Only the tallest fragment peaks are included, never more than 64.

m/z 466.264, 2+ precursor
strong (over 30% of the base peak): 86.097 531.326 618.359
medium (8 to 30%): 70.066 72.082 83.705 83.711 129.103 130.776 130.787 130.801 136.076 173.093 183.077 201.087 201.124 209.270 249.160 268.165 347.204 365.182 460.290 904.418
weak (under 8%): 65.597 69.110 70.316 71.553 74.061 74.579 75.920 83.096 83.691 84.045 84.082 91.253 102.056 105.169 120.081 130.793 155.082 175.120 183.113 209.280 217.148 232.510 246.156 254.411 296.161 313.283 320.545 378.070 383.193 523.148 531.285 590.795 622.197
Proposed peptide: EALSALTAR (prob. 0.99)
Mods: none | Share of listed intensity explained: 55% | Taxon: Homo sapiens | Neutral mass: 930.513 Da | Stretches of unproven order: E1-A2
Peak annotations: 74.061 imm. T, 84.045 imm. E-H2O, 86.097 imm. L/I, 102.056 a1, 173.093 a2, 175.120 y1, 183.077 b2-H2O, 183.113 internal LS-H2O, 201.087 b2, 201.124 internal LS, 246.156 y2, 296.161 b3-H2O, 347.204 y3, 383.193 b4-H2O, 460.290 y4, 531.326 y5, 618.359 y6

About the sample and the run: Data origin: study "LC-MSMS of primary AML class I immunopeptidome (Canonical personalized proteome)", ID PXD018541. Origin (species): Homo sapiens. There was no protease digestion in this experiment. Mass spectrometer used: Q Exactive HF.